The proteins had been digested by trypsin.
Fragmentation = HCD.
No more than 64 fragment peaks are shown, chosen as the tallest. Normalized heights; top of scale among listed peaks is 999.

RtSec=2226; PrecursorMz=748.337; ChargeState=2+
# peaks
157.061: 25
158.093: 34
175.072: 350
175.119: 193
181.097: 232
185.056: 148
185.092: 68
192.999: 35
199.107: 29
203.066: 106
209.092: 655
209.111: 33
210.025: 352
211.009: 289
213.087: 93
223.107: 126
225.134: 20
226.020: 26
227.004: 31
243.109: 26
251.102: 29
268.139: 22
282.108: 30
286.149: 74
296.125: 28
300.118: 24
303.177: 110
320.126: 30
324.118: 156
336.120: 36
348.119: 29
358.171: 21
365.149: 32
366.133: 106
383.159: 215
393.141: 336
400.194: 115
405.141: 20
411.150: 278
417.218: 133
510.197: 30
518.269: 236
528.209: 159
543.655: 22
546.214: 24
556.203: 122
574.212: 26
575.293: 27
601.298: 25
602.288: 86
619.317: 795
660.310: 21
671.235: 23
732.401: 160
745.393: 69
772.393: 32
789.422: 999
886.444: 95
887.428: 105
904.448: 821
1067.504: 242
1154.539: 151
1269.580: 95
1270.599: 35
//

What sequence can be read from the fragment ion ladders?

The precursor appears at m/z 748.337 with charge 2+; its neutral mass is 1494.659 Da.

Reading the y ions from the C-terminus, with water plus a proton (19.018) as the start:
y1 175.119: +156.101 = R
y2 303.177: +128.058 = Q
y3 417.218: +114.041 = N
y4 518.269: +101.051 = T
y5 619.317: +101.048 = T
y6 732.401: +113.084 = L/I
y7 789.422: +57.021 = G
y8 904.448: +115.026 = D
y9 1067.504: +163.056 = Y
y10 1154.539: +87.035 = S
y11 1269.580: +115.041 = D
Going from the last y ion to the whole peptide (MH+): 226.09 = tentatively E + P, order unknown

These singly charged ions give only part of the sequence: <gap 226.09>DSYDGLTTNQR. Leu and Ile weigh the same, so both are written L.

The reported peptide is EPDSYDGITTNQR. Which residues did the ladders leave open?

EP weighs 226.095, for the gap of 226.09.
The whole peptide comes to 1494.659 Da, against 1494.659 measured.

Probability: 99%
Peak identities:
158.093  y1-17
175.072  internal DS-28
175.119  y1
185.056  internal DS-18
185.092  internal PD-28
199.107  a2
203.066  internal DS
209.092  b2-18
213.087  internal PD
223.107  internal SY-28
243.109  internal NQ
251.102  internal SY
282.108  internal PDS-18
286.149  y2-17
300.118  internal PDS
303.177  y2
324.118  b3-18
336.120  internal YDG
400.194  y3-17
411.150  b4-18
417.218  y3
518.269  y4
574.212  b5-18
601.298  y5-18
602.288  y5-17
619.317  y5
732.401  y6
772.393  y7-17
789.422  y7
886.444  y8-18
887.428  y8-17
904.448  y8
1067.504  y9
1154.539  y10
1269.580  y11